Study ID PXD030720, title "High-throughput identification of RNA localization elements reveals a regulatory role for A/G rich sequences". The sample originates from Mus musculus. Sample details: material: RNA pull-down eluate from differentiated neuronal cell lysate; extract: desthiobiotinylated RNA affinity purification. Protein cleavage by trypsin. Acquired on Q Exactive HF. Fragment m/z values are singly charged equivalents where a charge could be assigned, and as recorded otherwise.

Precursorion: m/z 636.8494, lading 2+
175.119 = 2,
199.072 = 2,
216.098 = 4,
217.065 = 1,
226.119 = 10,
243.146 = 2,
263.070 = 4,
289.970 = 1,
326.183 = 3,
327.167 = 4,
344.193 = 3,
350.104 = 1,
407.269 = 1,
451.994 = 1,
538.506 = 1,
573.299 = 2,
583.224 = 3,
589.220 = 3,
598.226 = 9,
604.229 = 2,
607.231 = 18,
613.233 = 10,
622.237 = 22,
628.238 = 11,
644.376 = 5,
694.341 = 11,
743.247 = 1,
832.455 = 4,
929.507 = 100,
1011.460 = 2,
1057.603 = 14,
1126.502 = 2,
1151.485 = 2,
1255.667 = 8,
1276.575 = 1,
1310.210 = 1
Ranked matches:
1. TNKPSTPTTAVR [0.90]
Molecular formula: C53H93N17O19
Theoretical neutral mass: 1271.6834 Da
Mass error: +0.7 ppm
Explained intensity: 52%
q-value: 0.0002
Protein: Spastin (Spast, Q9QYY8)
Location: 296-307
Residues whose order the peaks leave open: T1-N2, S5-T6, P7-V11
Annotation: 175.119 y1 | 199.072 b2-17 | 216.098 b2 | 243.146 internal NK | 326.183 b3-18 | 327.167 b3-17 | 344.193 b3 | 644.376 y6 | 832.455 y8 | 929.507 y9 | 1057.603 y10